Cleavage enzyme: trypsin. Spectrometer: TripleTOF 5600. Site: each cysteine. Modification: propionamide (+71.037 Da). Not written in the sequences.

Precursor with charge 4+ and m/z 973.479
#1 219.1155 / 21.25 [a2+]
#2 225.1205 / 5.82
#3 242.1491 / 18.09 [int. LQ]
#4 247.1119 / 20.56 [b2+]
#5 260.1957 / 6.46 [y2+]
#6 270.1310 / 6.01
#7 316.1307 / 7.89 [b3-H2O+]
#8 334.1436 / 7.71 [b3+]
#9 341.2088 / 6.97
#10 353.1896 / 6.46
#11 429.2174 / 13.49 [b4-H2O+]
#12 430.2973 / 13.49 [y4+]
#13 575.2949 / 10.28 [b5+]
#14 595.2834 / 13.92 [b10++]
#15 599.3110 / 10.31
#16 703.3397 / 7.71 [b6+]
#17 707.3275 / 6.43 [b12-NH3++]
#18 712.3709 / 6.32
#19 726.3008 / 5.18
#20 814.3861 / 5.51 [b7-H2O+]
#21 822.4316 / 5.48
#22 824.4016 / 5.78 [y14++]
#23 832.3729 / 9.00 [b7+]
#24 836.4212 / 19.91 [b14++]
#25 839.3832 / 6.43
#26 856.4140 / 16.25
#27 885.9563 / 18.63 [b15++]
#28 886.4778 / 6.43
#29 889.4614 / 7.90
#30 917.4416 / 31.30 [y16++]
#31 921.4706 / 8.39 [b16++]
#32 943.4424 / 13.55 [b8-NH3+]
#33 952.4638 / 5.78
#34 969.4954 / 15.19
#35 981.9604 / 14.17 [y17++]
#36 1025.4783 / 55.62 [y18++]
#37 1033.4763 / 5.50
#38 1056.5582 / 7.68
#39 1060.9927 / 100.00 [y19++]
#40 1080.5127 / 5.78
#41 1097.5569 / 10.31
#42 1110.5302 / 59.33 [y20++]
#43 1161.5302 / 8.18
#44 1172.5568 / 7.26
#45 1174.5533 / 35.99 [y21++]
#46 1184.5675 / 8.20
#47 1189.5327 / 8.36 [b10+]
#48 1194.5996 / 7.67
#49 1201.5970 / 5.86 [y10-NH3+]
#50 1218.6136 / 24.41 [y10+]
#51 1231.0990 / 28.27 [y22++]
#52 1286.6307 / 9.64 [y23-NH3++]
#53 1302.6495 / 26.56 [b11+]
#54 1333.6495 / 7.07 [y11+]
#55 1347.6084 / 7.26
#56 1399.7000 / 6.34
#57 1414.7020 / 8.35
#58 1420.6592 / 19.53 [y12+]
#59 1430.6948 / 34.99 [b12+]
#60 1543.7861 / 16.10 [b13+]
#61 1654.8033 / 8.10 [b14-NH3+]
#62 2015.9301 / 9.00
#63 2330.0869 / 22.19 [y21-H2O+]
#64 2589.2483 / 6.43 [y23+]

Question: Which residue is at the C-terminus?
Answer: Lysine, i.e. K.

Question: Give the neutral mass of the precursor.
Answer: 3889.887 Da = 4 × (m/z − 1.00728).

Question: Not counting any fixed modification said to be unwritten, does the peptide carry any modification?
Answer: Yes. On the peptide: oxidation on M1.

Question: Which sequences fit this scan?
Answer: M(ox)VSLQQEKNDLQLQVASEGENLSDAEERCEGLIK [99%]

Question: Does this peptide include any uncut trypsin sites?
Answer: 2 missed, following K8 and R28.

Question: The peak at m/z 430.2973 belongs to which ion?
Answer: The peak at m/z 430.2973 is assigned to y4+, which represents the last 4 residues (GLIK), charge 1+.

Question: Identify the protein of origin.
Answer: Myosin heavy chain, fast skeletal muscle (LOC127353475, A0A8P4GDD8), residues 872 to 905; the same sequence is also encoded elsewhere (other genes: 5).

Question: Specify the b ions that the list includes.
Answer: b2, b3, b5, b6, b7, b10, b11, b12, b13, b14, b15 and b16.